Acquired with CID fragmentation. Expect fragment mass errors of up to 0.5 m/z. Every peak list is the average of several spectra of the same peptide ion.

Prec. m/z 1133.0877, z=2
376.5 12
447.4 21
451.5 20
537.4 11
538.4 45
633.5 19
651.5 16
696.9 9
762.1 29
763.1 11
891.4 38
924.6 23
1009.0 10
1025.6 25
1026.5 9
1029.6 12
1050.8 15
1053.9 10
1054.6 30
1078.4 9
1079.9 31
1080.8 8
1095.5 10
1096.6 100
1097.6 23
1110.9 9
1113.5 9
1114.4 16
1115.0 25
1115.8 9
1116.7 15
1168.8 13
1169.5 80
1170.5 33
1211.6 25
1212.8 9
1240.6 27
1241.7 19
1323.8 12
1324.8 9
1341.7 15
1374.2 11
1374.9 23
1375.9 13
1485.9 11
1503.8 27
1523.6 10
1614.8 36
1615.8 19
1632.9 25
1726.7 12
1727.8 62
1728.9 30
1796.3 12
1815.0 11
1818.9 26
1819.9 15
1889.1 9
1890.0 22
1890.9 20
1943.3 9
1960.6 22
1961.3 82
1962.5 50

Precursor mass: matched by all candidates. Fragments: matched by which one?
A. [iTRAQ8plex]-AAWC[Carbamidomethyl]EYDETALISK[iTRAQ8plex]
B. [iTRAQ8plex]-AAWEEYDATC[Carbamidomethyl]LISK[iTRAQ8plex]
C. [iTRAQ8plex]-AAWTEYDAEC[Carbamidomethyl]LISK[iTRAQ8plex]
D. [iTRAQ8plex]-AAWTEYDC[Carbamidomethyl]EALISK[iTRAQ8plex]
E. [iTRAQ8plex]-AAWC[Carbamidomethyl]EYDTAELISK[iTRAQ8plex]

B, sequence [iTRAQ8plex]-AAWEEYDATC[Carbamidomethyl]LISK[iTRAQ8plex]. Matched b and y ion counts: 12 for A, 24 for B, 17 for C, 13 for D and 12 for E.

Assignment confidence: very strong, 99%
Peak assignments: 447.4 [b2] | 451.5 [y1] | 538.4 [y2] | 633.5 [b3 or y3-H2O] | 651.5 [y3] | 891.4 [b5] | 924.6 [y5] | 1025.6 [y6] | 1054.6 [b6] | 1096.6 [y7] | 1097.6 [y7 iso1] | 1169.5 [b7] | 1170.5 [b7 iso1] | 1211.6 [y8] | 1212.8 [y8 iso1] | 1240.6 [b8] | 1241.7 [b8 iso1] | 1341.7 [b9] | 1485.9 [y10-H2O] | 1503.8 [y10] | 1614.8 [b11] | 1615.8 [b11 iso1] | 1632.9 [y11] | 1727.8 [b12] | 1728.9 [b12 iso1] | 1815.0 [b13] | 1818.9 [y12] | 1819.9 [y12 iso1] | 1890.0 [y13] | 1890.9 [y13 iso1]